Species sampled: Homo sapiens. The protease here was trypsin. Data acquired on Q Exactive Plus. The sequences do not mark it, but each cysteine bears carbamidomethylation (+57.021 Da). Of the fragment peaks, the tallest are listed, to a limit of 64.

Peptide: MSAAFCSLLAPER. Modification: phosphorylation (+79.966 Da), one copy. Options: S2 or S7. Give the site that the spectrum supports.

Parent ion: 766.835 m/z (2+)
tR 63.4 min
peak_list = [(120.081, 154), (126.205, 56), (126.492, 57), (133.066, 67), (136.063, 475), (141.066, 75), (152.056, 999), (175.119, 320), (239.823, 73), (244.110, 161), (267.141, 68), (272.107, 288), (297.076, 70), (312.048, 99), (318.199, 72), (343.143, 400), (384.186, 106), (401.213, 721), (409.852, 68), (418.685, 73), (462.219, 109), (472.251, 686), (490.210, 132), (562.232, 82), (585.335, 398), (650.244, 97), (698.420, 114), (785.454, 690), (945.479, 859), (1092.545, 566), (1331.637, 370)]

Supporting ion data: y7 at 785.454, y8 at 945.479 and y9 at 1092.545. Fit: S2, not S7. The peptide is MS(ph)AAFCSLLAPER; the site is S2.

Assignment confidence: confident
Peak labels: 120.08 -> F immonium | 175.12 -> y1 | 272.11 -> b3-H3PO4 | 343.14 -> b4-H3PO4 | 384.19 -> y3-NH3 | 401.21 -> y3 | 472.25 -> y4 | 490.21 -> b5-H3PO4 | 585.34 -> y5 | 650.24 -> b6-H3PO4 | 698.42 -> y6 | 785.45 -> y7 | 945.48 -> y8 | 1092.55 -> y9